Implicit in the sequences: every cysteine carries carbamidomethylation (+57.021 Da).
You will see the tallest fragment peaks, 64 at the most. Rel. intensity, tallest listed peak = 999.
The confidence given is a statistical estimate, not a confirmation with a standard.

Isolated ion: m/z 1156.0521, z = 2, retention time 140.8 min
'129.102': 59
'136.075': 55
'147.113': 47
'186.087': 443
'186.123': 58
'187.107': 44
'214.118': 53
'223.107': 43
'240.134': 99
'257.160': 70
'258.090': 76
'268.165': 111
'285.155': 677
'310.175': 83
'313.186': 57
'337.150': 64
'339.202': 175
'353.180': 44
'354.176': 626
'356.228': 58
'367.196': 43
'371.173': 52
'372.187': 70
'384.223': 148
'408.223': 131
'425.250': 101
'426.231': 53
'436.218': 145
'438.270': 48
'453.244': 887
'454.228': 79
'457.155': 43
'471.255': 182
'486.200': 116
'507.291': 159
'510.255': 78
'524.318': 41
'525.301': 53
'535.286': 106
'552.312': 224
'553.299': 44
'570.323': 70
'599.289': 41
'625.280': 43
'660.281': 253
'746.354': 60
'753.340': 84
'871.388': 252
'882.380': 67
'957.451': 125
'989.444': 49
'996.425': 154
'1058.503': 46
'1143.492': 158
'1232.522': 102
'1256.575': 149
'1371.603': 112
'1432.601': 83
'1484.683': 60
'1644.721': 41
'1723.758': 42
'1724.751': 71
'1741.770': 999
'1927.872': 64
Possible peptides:
1. ANVVSVPCLDLFNEQDAEYK	firm, 99%
Mods: only the fixed ones; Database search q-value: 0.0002; Residues the ladder does not order: A1-N2, A17-E18
Annotation:
147.113 y1 +K
310.175 y2 +Y
510.255 y4 +AE
625.280 y5 +D
753.340 y6 +Q
882.380 y7 +E
996.425 y8 +N
1143.492 y9 +F
1256.575 y10 +L
1371.603 y11 +D
1484.683 y12 +L
1644.721 y13 +C
1741.770 y14 +P
871.388 y14++
1927.872 y16 +SV
186.087 b2 +AN
285.155 b3 +V
384.223 b4 +V
471.255 b5 +S
570.323 b6 +V
129.102 y1-H2O
1723.758 y14-H2O
1724.751 y14-NH3
367.196 b4-NH3
453.244 b5-H2O
454.228 b5-NH3
552.312 b6-H2O
553.299 b6-NH3
257.160 a3
356.228 a4
186.123 int. NV-CO
187.107 int. VS
214.118 int. NV
258.090 int. PC
313.186 int. NVV
371.173 int. PCL
486.200 int. PCLD
746.354 int. PCLDLF
136.075 imm. Y

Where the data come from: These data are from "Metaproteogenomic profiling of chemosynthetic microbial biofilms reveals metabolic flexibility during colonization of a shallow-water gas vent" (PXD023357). Sample details: organism: microbial mat metagenome (Epsilon- and Gammaproteobacteria); material: filamentous microbial biofilm; setting: shallow-water marine gas vent, about 3 m depth; extract: total protein, Laemmli buffer and urea, in-gel trypsin digest; method: label-free nanoLC-MS/MS, C18, Q Exactive HF, data-dependent acquisition. Protease for the digest: trypsin.